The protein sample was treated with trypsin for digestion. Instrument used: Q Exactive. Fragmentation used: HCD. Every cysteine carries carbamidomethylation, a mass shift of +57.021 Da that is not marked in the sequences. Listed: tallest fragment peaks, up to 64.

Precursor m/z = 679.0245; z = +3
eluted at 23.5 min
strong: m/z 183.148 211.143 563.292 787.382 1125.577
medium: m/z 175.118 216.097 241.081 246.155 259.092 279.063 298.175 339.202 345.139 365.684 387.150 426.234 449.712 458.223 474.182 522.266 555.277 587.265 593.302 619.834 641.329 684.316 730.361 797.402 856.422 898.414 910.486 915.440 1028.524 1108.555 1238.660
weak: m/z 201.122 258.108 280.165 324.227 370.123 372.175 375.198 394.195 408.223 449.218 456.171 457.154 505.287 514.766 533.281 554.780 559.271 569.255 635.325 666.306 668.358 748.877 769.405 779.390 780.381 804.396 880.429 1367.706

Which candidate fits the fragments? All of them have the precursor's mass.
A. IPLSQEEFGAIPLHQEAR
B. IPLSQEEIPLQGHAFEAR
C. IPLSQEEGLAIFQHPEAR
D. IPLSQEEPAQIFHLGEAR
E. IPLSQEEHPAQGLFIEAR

The answer is IPLSQEEIPLQGHAFEAR, option B. A count of matched b and y ions gives 12 for A, 25 for B, 12 for C, 12 for D and 12 for E.

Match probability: 99%
Ion assignments: 175.118 y1, 246.155 y2, 375.198 y3, 522.266 y4, 593.302 y5, 730.361 y6, 365.684 y6 2+, 787.382 y7, 394.195 y7 2+, 915.440 y8, 458.223 y8 2+, 1028.524 y9, 514.766 y9 2+, 1125.577 y10, 563.292 y10 2+, 1238.660 y11, 619.834 y11 2+, 1367.706 y12, 748.877 y13 2+, 856.422 y15 2+, 641.329 y17 3+, 211.143 b2, 324.227 b3, 668.358 b6, 797.402 b7, 910.486 b8, 898.414 y8-NH3, 449.218 y8-H2O 2+, 449.712 y8-NH3 2+, 1108.555 y10-NH3, 554.780 y10-NH3 2+, 804.396 y14-NH3 2+, 779.390 b7-H2O, 780.381 b7-NH3, 183.148 a2, 769.405 a7, 201.122 int LS, 216.097 int SQ, 241.081 int EE-H2O, 258.108 int QE, 259.092 int EE, 280.165 int PLS-H2O, 298.175 int PLS, 339.202 int PLQ, 345.139 int SQE, 372.175 int EEI, 387.150 int QEE, 426.234 int PLSQ, 474.182 int SQEE, 533.281 int PLQGH, 555.277 int PLSQE, 684.316 int PLSQEE